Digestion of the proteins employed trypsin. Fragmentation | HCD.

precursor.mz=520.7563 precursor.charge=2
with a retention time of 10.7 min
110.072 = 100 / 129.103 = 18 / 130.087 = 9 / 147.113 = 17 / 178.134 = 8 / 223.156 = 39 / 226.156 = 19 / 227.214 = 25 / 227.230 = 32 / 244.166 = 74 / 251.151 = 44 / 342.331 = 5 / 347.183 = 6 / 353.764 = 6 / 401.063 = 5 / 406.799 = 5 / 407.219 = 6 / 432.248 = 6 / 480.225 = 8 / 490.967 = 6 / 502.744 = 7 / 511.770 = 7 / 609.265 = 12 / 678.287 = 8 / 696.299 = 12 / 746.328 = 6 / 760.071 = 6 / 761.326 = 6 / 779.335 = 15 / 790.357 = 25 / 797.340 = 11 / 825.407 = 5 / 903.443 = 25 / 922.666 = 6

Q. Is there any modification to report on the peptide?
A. No, nothing to report.

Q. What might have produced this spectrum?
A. HLNDESTPK (99%)

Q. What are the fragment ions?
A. {"y(1) +K": 147.113, "y(2) +P": 244.166, "y(4) +ST": 432.248, "y(7) +NDE": 790.357, "y(8) +L": 903.443, "b(2) +HL": 251.151, "b(4) +ND": 480.225, "b(5) +E": 609.265, "b(6) +S": 696.299, "b(7) +T": 797.340, "y(1)-18": 129.103, "y(1)-17": 130.087, "y(2)-18": 226.156, "b(3)-18": 347.183, "b(6)-18": 678.287, "b(7)-18": 779.335, "a(2)": 223.156, "imm(H)": 110.072}

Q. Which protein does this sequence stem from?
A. Uncharacterized protein isoform X1 (fam49a, A0AC58I243), residues 373 to 381.

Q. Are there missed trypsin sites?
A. No missed sites.

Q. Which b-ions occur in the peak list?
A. b2, b4, b5, b6 and b7.

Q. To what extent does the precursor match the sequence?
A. Since the calculated m/z is 520.7540, the error works out to +4.4 ppm.